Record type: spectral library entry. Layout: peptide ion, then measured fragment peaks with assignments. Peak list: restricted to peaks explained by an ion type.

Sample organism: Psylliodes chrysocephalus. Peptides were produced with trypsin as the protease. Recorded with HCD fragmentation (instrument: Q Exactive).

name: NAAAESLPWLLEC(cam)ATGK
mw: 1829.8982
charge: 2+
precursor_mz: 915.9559
peaks:
  129.102: 4  # y1-H2O
  130.087: 2  # y1-NH3
  143.082: 4  # int. AA
  147.113: 3  # y1
  158.093: 8  # a2
  159.092: 14  # Imm-W
  186.088: 27  # b2
  201.088: 5  # int. AE
  201.123: 5  # int. SL
  204.134: 4  # y2
  214.119: 2  # int. AAA
  229.128: 4  # a3
  240.097: 5  # b3-NH3
  257.125: 35  # b3
  270.107: 2  # int. AES-H2O
  272.124: 4  # int. AAE
  288.119: 2  # int. AES
  305.182: 4  # y3
  311.134: 3  # b4-NH3
  328.161: 17  # b4
  343.160: 3  # int. AAAE
  359.156: 2  # int. AAES
  376.219: 2  # y4
  397.226: 6  # int. LPW
  429.209: 2  # a5
  440.176: 3  # b5-NH3
  457.202: 8  # b5
  526.221: 8  # b6-H2O
  527.212: 5  # b6-NH3
  536.249: 13  # y5
  544.236: 7  # b6
  587.799: 5  # y10 2+
  657.320: 5  # b7
  665.292: 12  # y6
  778.377: 15  # y7
  779.390: 4  # y14-NH3 2+
  891.461: 8  # y8
  922.437: 3  # b9-H2O
  1077.530: 5  # y9
  1174.593: 100  # y10
  1287.672: 9  # y11
  1374.707: 15  # y12
  1503.759: 11  # y13
  1574.790: 12  # y14
Reliability: 99%

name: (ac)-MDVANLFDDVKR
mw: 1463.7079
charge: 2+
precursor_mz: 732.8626
peaks:
  104.053: 12  # Imm-M
  120.081: 20  # Imm-F
  143.118: 5  # int. VA-CO
  146.063: 17  # a1
  171.113: 7  # int. VA
  174.058: 36  # b1
  175.119: 29  # y1
  186.087: 10  # int. AN
  187.108: 29  # int. DV-CO
  200.139: 5  # int. NL-CO
  215.103: 12  # int. DV
  228.135: 7  # int. NL
  261.089: 6  # a2
  285.155: 8  # int. VAN
  286.139: 35  # int. DVA
  289.085: 77  # b2
  303.213: 8  # y2
  360.158: 47  # a3
  388.153: 100  # b3
  400.180: 7  # int. DVAN
  402.282: 16  # y3
  459.190: 43  # b4
  503.770: 13  # y8 2+
  517.313: 19  # y4
  539.288: 22  # y9 2+
  588.822: 12  # y10 2+
  632.336: 23  # y5
  646.338: 12  # y11 2+
  686.315: 14  # b6
  724.351: 8  # parent-NH3 2+
  779.405: 70  # y6
  892.488: 32  # y7
  989.505: 19  # y8-NH3
  1006.530: 69  # y8
  1060.544: 20  # y9-NH3
  1077.568: 83  # y9
  1176.648: 7  # y10
  1291.663: 8  # y11
Reliability: 99%